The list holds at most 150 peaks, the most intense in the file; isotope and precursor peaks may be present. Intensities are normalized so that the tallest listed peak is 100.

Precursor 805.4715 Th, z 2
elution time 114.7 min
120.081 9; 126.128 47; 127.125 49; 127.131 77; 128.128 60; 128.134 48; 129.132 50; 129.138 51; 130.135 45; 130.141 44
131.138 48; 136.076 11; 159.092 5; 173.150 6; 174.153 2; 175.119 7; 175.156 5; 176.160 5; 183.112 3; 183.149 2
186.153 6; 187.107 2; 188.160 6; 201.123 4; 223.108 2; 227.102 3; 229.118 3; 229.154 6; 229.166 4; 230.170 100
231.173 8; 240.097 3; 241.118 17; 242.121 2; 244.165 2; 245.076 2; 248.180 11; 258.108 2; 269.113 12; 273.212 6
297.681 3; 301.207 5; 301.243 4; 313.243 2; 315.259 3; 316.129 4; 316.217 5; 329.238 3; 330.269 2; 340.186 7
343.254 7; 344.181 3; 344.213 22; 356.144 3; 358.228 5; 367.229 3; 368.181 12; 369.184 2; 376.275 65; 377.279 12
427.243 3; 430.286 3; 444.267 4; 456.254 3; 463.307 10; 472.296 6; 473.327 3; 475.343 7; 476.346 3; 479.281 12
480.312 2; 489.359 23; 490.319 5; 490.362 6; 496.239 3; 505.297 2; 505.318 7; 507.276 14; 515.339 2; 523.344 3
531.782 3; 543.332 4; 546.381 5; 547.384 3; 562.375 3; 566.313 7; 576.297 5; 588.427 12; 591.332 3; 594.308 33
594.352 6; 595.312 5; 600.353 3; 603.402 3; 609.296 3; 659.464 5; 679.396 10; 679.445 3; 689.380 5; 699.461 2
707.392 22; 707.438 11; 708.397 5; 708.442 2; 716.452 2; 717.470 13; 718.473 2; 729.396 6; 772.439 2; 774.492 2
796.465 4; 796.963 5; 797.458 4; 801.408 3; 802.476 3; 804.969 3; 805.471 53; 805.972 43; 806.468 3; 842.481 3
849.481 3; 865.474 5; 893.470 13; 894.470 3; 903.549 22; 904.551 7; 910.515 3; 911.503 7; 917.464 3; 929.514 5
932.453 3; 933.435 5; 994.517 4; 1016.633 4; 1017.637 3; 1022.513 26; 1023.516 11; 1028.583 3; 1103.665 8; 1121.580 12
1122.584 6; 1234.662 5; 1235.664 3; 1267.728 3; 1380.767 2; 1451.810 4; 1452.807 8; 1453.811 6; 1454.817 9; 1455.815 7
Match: [TMT6plex]-NYSIWEVLK[TMT6plex]
P(correct): 99%
PTMs: a TMT 6/10/11-plex tag on the N-terminus and a TMT 6/10/11-plex tag on K9; Explained intensity: 75%; Source protein: GH25012p (Dmel\CG5404, Q9VF45); Residues: 308-316; Organism: Drosophila melanogaster; Observed mass: 1608.928 Da; Residues the ladder does not order: none
Annotation: 230.17: cleaved tag | 127.13: tag reporter | 376.28: y1 | 128.13: tag reporter | 805.47: p^2+ | 129.14: tag reporter | 129.13: tag reporter | 127.13: tag reporter | 128.13: tag reporter | 131.14: tag reporter | 126.13: tag reporter | 130.14: tag reporter | 130.14: tag reporter | 805.97: p^2+ isotope | 594.31: b3 | 1022.51: b6 | 489.36: y2 | 344.21: b1 | 903.55: y5 | 707.39: b4 | 507.28: b2 | 717.47: y4 | 893.47: b5 | 377.28: y1 isotope | 479.28: a2 | 588.43: y3 | 1121.58: b7 | 1023.52: b6 isotope | 136.08: immonium Y | 679.40: a4 | 231.17: cleaved tag isotope | 1103.67: y7 | 566.31: a3 | 904.55: y5 isotope | 1122.58: b7 isotope | 490.36: y2 isotope | 316.22: a1 | 595.31: b3 isotope | 708.40: b4 isotope | 796.96: p-17^2+ | 159.09: immonium W | 865.47: a5 | 576.30: b3-18 | 689.38: b4-18 | 1234.66: b8 | 797.46: p-17^2+ isotope | 1016.63: y6 | 201.12: internal SI | 796.47: p-18^2+ | 994.52: a6 | 316.13: internal WE | 543.33: y7-18^2+ | 183.11: internal SI-18 | 806.47: p^2+ 2nd isotope | 894.47: b5 isotope | 1235.66: b8 isotope | 229.12: internal EV | 1017.64: y6 isotope | 699.46: y4-18 | 718.47: y4 isotope

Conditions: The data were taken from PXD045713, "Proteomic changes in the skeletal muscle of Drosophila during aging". This one is from Drosophila melanogaster. Sample details: run type: fraction series; strain: w1118; material: thorax (skeletal muscle), male; mixed conditions: age 1 week and 8 weeks; fraction: 8. The digesting enzyme was trypsin. Measured on Orbitrap Fusion (HCD).